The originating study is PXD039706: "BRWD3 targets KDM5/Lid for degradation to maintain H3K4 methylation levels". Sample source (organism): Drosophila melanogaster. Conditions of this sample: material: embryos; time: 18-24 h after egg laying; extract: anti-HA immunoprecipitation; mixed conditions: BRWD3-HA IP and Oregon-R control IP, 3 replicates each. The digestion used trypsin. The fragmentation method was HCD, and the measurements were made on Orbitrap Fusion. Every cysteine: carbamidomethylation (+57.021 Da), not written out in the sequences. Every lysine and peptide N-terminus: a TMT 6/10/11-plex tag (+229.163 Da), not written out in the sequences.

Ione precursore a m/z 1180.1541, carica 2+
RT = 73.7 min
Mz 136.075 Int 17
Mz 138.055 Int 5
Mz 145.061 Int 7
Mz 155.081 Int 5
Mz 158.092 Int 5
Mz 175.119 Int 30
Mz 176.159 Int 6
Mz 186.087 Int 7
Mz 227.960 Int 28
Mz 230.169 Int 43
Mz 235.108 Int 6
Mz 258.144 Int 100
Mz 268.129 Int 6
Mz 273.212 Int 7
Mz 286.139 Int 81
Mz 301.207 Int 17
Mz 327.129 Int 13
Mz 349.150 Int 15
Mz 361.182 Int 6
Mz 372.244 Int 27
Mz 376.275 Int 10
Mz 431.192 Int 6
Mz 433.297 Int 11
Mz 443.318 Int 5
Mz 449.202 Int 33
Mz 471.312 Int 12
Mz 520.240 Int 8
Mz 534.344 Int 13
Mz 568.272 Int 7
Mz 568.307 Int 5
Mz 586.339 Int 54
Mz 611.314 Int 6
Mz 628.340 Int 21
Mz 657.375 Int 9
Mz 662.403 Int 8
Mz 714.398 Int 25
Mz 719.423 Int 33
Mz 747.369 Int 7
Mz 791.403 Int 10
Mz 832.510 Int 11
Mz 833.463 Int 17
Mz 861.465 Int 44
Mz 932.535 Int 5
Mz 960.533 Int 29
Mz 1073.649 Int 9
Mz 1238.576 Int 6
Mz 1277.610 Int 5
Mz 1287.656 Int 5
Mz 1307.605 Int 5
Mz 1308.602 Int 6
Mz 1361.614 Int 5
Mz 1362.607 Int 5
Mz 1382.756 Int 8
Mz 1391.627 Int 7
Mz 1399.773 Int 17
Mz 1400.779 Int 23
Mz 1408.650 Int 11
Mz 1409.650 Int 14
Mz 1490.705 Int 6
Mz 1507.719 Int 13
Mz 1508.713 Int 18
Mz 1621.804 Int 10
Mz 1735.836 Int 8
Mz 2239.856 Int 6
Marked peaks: int AVD (286.139); b4 (586.339); b7 (861.465); tag ion (230.169); y5 (719.423); b8 (960.533); b2 (372.244); b6 (714.398); y11+i (1400.779); b1 (301.207); y11 (1399.773); int PND (327.129); y3 (534.344); b3 (471.312); y2 (433.297); y6 (832.510); y1 (376.275); y8 (1073.649); b5 (657.375); y11-NH3 (1382.756); y4 (662.403); int PNDLQ (568.272); a1 (273.212); a8 (932.535); a3 (443.318)
Best match: AAVDAGFVPNDLQIGQTGK - high
Modified residues: only the fixed ones
Elemental formula: C99[13C]8H173N25[15N]2O32
Monoisotopic mass: 2358.2949 Da
Error: -0.5 ppm
Backbone bonds with an ion: 15 of 18
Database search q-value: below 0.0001
Source protein: LD07532p (wal, Q7KLW5)
Position in protein: 260-278
Precursor neutral mass: 2358.294 Da
Order not shown by the fragments: P9-D11, L12-Q13